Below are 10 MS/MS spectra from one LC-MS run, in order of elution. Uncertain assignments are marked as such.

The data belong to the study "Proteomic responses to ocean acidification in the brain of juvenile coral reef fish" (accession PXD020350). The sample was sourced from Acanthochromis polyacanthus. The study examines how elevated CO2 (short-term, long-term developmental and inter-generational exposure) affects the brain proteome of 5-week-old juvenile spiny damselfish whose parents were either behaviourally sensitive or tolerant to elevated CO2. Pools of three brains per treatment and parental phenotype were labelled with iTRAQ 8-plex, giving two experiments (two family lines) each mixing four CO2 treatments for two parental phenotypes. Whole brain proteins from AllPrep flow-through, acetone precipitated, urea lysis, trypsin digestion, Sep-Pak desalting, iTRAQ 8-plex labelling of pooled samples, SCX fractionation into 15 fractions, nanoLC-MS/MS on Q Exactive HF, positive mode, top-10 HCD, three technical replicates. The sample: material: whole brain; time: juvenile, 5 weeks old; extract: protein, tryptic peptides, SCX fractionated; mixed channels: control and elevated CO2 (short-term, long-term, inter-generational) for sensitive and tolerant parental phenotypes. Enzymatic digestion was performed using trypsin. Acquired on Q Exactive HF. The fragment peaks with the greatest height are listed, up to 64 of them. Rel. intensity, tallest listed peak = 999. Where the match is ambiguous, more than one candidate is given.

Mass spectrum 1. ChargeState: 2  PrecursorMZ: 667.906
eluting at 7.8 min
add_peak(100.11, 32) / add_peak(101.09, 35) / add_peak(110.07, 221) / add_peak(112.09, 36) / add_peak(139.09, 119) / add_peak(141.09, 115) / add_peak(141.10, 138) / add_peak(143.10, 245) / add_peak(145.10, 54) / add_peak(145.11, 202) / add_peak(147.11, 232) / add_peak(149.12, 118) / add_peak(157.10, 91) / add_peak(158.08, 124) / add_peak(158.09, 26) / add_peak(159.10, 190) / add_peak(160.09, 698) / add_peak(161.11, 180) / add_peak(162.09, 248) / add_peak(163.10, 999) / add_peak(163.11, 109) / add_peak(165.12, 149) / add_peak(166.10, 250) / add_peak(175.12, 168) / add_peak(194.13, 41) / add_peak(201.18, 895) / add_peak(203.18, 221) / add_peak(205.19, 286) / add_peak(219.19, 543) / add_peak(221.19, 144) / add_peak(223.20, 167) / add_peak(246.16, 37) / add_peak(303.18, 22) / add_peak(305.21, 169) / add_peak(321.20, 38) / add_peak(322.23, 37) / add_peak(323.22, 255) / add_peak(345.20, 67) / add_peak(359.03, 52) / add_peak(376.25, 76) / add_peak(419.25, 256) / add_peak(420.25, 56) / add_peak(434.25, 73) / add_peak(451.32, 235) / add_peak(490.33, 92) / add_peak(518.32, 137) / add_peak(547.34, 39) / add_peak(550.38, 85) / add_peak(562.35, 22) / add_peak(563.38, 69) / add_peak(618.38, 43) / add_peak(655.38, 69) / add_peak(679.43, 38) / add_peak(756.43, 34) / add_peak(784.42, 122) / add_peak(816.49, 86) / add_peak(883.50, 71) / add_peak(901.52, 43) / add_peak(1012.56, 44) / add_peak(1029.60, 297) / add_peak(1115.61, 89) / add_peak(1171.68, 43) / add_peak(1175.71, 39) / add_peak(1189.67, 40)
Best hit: no peptide assigned

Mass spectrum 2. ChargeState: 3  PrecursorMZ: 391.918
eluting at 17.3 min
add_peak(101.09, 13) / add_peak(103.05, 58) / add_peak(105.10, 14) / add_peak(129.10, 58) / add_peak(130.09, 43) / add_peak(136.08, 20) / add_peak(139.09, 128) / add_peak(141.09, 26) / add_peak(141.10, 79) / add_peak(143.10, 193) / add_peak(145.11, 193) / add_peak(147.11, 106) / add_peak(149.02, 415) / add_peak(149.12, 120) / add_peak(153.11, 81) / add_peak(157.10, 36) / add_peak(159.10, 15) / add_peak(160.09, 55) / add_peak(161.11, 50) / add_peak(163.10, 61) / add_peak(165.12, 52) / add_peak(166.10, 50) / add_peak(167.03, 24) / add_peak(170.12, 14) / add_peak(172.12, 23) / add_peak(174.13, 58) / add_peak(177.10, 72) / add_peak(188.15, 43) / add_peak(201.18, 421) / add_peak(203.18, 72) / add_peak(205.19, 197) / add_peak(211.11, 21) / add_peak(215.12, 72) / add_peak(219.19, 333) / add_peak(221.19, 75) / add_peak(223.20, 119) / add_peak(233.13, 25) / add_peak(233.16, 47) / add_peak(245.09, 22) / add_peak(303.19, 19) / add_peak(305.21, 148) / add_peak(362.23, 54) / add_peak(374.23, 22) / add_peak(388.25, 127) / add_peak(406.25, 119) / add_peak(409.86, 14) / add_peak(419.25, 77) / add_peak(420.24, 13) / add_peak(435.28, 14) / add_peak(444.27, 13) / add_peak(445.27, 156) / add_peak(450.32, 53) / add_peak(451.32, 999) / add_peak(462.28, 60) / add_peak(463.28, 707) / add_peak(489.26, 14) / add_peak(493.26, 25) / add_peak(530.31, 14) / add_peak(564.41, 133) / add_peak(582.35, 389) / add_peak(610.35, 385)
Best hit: unidentified

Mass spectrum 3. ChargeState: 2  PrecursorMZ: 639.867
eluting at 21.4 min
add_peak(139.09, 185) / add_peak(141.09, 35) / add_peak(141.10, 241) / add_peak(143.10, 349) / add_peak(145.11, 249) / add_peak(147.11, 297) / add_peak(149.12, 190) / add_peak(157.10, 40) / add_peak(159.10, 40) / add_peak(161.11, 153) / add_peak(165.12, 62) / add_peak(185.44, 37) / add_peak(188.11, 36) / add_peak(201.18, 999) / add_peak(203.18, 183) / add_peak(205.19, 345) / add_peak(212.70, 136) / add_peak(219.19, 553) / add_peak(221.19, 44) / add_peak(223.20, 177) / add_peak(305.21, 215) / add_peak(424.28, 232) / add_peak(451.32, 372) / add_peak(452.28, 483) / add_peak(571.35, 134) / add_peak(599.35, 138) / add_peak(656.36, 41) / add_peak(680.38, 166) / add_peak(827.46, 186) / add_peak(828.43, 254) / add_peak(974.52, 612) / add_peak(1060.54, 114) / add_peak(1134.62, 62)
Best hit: unknown

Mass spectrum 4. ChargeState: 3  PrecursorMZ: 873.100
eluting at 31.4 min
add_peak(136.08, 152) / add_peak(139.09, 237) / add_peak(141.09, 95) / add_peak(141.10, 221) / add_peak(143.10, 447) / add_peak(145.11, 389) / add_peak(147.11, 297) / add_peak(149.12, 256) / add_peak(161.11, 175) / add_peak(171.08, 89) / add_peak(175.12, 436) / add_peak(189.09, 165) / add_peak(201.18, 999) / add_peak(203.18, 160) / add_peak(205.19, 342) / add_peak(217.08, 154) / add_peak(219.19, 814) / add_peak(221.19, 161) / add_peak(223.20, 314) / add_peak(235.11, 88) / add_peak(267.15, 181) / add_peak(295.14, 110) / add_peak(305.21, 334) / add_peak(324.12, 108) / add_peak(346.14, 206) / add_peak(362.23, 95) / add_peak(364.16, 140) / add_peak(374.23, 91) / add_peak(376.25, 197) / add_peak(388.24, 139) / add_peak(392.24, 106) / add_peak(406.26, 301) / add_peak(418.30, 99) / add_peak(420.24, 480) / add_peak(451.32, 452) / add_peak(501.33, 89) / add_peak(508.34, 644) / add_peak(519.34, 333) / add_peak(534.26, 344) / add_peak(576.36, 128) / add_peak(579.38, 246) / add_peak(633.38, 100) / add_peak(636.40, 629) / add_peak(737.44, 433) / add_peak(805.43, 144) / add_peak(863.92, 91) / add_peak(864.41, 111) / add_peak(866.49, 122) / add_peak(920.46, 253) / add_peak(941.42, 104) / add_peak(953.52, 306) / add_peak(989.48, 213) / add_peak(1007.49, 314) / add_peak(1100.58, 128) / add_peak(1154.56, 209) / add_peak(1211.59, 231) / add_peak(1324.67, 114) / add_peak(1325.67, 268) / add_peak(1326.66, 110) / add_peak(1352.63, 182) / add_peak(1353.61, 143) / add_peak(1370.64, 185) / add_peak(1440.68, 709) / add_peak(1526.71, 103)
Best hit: unidentified

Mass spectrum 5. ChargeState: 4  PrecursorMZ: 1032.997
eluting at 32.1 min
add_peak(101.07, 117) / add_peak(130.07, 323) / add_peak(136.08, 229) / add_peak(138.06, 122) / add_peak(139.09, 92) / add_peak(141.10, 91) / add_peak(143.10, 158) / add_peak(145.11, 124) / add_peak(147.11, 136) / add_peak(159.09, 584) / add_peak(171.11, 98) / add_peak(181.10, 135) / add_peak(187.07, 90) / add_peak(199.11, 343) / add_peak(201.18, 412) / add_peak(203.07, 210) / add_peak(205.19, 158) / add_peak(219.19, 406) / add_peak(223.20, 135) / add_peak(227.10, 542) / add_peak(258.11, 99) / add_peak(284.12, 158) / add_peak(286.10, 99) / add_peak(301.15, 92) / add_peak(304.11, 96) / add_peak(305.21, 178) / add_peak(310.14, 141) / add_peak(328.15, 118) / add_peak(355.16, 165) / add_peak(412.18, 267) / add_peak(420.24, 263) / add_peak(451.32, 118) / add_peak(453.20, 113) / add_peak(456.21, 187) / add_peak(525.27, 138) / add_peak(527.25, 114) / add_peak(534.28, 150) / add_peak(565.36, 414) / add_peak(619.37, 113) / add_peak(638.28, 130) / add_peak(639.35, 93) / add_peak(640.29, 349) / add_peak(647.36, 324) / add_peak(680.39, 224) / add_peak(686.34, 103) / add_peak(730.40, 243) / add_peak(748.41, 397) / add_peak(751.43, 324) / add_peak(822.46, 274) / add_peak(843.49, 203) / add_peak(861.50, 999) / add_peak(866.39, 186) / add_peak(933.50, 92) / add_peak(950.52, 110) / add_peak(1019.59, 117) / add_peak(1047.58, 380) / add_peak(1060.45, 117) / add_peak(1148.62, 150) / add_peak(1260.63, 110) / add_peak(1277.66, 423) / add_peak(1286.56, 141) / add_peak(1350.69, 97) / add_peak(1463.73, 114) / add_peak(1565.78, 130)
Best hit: no peptide assigned

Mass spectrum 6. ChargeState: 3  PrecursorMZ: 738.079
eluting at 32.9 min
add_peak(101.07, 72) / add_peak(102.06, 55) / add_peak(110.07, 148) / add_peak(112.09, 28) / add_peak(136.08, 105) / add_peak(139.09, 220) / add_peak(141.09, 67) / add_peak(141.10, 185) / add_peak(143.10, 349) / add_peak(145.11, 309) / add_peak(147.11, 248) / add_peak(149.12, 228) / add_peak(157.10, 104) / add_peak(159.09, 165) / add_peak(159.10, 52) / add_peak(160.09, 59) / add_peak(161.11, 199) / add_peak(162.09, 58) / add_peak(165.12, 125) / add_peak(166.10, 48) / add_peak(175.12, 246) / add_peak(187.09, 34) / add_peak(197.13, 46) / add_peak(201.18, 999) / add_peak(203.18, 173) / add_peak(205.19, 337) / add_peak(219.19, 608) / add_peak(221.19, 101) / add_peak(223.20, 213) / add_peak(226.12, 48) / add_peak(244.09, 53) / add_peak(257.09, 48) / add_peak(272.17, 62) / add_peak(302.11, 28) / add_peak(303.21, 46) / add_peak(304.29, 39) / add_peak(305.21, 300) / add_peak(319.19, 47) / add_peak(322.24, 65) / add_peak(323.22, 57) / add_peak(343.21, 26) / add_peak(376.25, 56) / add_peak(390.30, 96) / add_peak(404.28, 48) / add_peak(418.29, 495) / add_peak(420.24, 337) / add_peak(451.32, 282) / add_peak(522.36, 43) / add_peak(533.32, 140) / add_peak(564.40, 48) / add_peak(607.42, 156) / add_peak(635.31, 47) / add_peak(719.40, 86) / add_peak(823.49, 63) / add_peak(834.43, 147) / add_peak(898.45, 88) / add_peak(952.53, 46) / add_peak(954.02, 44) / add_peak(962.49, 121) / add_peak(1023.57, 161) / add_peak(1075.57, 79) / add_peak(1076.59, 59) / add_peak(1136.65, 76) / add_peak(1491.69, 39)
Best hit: none found
A peptide near this m/z would explain some peaks: [+304.2054]-DLWDQLIAETDK[+304.2054]R, charge 3, m/z 737.75; its peaks: y1+ 175.12, b2+ 533.32, y2+ 607.42, b3+ 719.40, y4+ 823.49, b4+ 834.43, y5+ 952.53, b5+ 962.49, y6+ 1023.57, b6+ 1075.57

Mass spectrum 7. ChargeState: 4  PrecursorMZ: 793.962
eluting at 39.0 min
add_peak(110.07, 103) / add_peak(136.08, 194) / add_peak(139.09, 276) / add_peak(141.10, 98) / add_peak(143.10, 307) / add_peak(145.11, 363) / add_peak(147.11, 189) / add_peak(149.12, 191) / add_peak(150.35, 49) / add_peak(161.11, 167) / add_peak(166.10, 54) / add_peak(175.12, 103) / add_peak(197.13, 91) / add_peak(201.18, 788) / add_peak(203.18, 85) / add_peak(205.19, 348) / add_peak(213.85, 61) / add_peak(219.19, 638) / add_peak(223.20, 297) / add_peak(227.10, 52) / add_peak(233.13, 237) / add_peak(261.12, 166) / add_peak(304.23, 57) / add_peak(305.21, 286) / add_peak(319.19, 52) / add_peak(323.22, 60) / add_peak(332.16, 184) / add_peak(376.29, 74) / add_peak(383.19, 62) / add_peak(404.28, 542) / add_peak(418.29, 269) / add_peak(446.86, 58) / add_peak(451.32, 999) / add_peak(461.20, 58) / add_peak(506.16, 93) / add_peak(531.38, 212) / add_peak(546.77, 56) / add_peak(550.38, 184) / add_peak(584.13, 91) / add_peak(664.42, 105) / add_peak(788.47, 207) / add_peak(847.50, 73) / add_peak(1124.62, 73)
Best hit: [+304.2054]-LIQELGTVK[+304.2054]DTLEPYAENVK[+304.2054]
Confidence in the match: 90%
Other contenders: nothing close
Assignments:
136.08 imm. Y
305.21 intact tag
332.16 internal PYA
418.29 b1+
451.32 y1+
461.20 internal EPYA
531.38 b2+
550.38 y2+
664.42 y3+
788.47 b4+
1124.62 y7+

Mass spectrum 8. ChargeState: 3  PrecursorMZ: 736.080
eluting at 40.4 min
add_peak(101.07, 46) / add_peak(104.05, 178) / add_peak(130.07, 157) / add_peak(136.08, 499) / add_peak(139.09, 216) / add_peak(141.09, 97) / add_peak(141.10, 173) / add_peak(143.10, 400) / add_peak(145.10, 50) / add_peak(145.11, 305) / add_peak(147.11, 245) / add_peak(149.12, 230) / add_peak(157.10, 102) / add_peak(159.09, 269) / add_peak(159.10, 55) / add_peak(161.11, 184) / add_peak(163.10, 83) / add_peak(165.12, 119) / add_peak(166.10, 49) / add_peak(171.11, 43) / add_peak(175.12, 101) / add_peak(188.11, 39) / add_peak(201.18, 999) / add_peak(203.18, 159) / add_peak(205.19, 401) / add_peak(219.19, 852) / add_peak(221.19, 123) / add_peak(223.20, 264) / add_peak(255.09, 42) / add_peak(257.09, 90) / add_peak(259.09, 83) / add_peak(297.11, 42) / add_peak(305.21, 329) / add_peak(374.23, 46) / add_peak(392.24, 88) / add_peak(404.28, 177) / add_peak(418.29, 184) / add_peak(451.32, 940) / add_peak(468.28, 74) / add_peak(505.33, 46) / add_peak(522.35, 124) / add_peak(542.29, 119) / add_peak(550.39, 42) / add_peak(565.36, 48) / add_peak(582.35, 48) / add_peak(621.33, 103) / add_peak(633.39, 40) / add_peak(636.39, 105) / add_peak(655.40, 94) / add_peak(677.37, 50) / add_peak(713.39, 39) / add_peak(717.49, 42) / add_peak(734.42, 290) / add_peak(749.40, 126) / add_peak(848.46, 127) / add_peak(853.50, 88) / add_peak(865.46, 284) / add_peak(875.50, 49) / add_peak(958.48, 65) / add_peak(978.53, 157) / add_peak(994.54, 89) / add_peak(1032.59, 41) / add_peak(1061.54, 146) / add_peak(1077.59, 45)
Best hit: unknown

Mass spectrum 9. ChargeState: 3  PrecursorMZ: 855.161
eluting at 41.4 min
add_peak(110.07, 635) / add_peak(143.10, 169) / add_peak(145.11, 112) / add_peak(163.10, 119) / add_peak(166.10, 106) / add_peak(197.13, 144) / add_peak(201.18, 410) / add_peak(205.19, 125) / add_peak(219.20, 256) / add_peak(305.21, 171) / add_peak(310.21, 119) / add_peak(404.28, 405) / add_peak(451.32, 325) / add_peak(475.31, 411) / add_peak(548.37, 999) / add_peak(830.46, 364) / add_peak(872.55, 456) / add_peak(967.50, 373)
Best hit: unknown

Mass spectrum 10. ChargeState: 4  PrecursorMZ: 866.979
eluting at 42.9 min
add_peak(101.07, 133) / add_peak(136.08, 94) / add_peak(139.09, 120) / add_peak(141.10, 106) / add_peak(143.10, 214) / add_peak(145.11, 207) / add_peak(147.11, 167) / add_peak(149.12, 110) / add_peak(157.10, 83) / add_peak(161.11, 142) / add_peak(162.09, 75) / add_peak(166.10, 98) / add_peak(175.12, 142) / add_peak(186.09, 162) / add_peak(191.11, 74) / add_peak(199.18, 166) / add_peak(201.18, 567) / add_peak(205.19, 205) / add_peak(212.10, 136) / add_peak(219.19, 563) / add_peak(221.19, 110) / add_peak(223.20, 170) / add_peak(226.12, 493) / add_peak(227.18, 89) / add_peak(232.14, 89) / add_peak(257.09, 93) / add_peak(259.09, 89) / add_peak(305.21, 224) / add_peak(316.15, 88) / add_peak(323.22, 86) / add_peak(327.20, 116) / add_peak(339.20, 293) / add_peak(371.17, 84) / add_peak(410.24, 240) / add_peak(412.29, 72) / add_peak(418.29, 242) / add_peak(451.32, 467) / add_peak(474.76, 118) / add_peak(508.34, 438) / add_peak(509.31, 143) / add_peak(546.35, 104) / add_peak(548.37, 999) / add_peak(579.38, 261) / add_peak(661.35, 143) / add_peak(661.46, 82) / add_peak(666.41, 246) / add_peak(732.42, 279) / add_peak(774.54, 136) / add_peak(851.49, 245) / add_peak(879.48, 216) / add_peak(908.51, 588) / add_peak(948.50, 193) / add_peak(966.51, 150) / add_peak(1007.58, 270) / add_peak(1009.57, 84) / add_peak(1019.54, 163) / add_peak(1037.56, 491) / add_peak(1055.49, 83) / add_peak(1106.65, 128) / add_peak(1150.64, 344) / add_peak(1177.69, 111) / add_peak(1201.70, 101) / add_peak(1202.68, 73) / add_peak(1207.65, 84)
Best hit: no confident match
A peptide near this m/z would explain some peaks: [+304.2054]-LQDAFSAIGQNASLDLPQIAVVGGQSAGK[+304.2054], charge 4, m/z 866.73; its peaks: y1+ 451.32, y2+ 508.34, b2+ 546.35, y3+ 579.38, y4+ 666.41, b4+ 732.42, y6+ 851.49, b5+ 879.48, y7+ 908.51, y8+ 1007.58, b7+ 1037.56, y9+ 1106.65, b8+ 1150.64, b9+ 1207.65